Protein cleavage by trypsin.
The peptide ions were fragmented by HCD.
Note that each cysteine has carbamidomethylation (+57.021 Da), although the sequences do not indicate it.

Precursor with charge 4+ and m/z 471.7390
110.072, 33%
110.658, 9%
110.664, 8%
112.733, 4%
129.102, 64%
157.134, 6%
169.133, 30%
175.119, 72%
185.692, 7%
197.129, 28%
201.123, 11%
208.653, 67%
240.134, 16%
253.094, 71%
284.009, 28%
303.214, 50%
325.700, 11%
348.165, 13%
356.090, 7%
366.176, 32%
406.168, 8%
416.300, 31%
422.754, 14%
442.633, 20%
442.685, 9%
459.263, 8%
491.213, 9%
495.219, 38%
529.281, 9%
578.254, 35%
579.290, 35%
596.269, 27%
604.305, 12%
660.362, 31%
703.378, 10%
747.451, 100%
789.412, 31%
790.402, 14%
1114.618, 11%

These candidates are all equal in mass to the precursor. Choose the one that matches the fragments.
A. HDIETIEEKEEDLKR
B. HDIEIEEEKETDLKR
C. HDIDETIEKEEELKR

A
Counting the matched b and y ions gives 11 for A, 7 for B and 6 for C.

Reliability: almost certain, 99%
Interpreted peaks:
ion	m/z
y1	175.119
b2	253.094
y3^2	208.653
y2	303.214
b4	495.219
y9-H2O^2	579.290
b5-H2O	578.254
Imm-H	110.072
b3	366.176
y6	789.412
y5	660.362
y3	416.300
b5	596.269
b3-H2O	348.165
y7^2	459.263